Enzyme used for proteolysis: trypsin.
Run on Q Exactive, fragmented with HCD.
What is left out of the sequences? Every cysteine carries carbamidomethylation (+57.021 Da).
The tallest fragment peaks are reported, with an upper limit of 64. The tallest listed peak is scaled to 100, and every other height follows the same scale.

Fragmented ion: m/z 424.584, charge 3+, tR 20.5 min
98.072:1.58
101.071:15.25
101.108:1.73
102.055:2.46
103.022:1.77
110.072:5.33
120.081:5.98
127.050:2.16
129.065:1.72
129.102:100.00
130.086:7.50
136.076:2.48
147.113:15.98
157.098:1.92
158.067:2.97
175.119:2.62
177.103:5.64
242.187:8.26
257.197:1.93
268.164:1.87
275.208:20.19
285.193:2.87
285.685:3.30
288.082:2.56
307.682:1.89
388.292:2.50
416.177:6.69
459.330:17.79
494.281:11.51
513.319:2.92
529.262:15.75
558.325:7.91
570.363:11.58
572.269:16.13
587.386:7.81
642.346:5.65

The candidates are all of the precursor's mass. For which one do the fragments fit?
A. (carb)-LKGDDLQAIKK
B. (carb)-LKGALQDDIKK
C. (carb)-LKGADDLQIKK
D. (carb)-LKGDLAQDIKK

The answer is A. Looking at matched b and y ions, we get 10 for A, 7 for B, 7 for C and 7 for D.

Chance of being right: 0.85
Assignments: y1 +K at 147.113; y2 +K at 275.208; y3 +I at 388.292; y4 +A at 459.330; y5 +Q at 587.386; y9 2+ at 494.281; y10 2+ +K at 558.325; b1 +(carb)-L at 157.098; b2 +K at 285.193; b5 +GDD at 572.269; y1-NH3 at 130.086; y5-NH3 at 570.363; y5-NH3 2+ at 285.685; b2-NH3 at 268.164; a1 at 129.102; a2 at 257.197; int IK at 242.187; int GDD at 288.082; int KGDD at 416.177; imm Q at 101.071; imm K at 101.108